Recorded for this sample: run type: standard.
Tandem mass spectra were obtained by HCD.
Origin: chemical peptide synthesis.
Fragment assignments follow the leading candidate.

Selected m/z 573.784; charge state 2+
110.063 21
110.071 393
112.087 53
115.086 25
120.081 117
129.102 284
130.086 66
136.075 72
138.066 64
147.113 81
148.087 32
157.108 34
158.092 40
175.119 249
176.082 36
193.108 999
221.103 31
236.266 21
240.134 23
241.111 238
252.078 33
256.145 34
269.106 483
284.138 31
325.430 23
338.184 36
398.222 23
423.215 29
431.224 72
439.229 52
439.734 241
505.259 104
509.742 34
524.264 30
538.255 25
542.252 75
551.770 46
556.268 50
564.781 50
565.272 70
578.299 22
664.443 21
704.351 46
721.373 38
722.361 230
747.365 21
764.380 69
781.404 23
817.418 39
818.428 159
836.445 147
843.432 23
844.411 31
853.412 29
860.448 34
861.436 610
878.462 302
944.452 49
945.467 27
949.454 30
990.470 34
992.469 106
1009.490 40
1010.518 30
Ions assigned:
175.119 → y1
338.184 → y2
439.229 → y3
781.404 → y5
878.462 → y6
439.734 → y6++
505.259 → y7++
269.106 → b2
157.108 → y1-H2O
158.092 → y1-NH3
578.299 → y4-NH3
764.380 → y5-NH3
860.448 → y6-H2O
861.436 → y6-NH3
431.224 → y6-NH3++
992.469 → y7-NH3
241.111 → a2
564.781 → parent-H2O++
565.272 → parent-NH3++
256.145 → int. PW-CO
284.138 → int. PW
704.351 → int. PWRTY
110.071 → imm(H)
112.087 → imm(R-NH3)
136.075 → imm(Y)
Matches:
1. HMPWRTYR	99%
Mods: none
Chemical formula: C52H75N17O11S
Calculated mass: 1145.5553 Da
Explained intensity: 53%
Order not shown by the fragments: W4-R5